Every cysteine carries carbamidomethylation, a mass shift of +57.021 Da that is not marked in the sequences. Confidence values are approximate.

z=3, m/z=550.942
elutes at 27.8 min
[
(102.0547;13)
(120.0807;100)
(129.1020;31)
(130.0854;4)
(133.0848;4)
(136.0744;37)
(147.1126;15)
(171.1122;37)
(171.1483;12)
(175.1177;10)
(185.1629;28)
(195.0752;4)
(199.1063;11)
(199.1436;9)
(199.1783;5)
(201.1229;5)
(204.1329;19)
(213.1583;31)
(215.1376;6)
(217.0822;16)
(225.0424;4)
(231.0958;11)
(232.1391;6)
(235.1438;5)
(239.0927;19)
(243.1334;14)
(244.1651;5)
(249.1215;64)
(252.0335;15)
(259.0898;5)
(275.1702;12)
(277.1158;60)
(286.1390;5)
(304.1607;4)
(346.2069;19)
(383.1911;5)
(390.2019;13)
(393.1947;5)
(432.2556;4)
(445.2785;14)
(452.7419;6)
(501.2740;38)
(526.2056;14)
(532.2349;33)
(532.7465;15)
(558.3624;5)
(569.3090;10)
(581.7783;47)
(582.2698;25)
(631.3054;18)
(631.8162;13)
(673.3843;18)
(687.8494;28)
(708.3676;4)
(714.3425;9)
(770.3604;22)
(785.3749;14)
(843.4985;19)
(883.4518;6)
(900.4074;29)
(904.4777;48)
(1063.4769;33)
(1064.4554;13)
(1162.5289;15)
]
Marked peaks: 175.1177 [y1 +R] | 304.1607 [y2 +E] | 432.2556 [y3 +K] | 569.3090 [y4 +H] | 785.3749 [y6 +SE] | 393.1947 [y6 2+] | 900.4074 [y7 +D] | 1063.4769 [y8 +Y] | 532.2349 [y8 2+] | 1162.5289 [y9 +V] | 581.7783 [y9 2+] | 631.3054 [y10 2+ +V] | 687.8494 [y11 2+ +L] | 277.1158 [b2 +FE] | 390.2019 [b3 +L] | 249.1215 [a2] | 171.1483 [internal VV-CO] | 185.1629 [internal LV-CO] | 199.1436 [internal VV] | 213.1583 [internal LV] | 215.1376 [internal EL-CO] | 217.0822 [internal SE] | 243.1334 [internal EL] | 102.0547 [Imm-E] | 120.0807 [Imm-F] | 136.0744 [Imm-Y]
Match: FELVVYDSEHKER
Confidence in the match: very strong, 99%
Formula: C74H111N19O24; Theoretical neutral mass: 1649.8049 Da; Share of listed intensity explained: 56%; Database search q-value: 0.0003; Protein match: Intracellular proteinase inhibitor (ipi, P39804); Measured neutral mass: 1649.804 Da; Order not shown by the fragments: F1-E2, S8-E9

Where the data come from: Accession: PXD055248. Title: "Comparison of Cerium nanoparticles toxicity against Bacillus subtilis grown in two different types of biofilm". Species: Bacillus subtilis. The proteins underwent trypsin digestion. Acquired on Q Exactive.